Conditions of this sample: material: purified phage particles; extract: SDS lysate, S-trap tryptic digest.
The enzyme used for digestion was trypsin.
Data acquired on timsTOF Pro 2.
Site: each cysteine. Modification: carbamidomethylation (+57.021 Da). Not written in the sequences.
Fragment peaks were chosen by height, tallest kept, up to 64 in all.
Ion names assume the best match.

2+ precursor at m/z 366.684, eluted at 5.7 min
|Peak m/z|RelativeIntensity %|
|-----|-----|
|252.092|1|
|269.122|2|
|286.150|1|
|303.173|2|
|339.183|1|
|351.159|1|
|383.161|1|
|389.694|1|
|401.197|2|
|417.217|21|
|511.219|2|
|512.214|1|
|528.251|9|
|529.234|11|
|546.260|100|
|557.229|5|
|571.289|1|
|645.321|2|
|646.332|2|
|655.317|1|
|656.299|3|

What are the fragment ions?
303.173 -> y3 +AGR, 417.217 -> y4 +N, 546.260 -> y5 +E, 645.321 -> y6 +V, 286.150 -> y3-NH3, 528.251 -> y5-H2O, 529.234 -> y5-NH3

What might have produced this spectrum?
SVENAGR (prob. 99%)

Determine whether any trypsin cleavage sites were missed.
Zero.

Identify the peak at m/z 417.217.
m/z 417.217: y4, the last 4 residues (NAGR), charge 1+.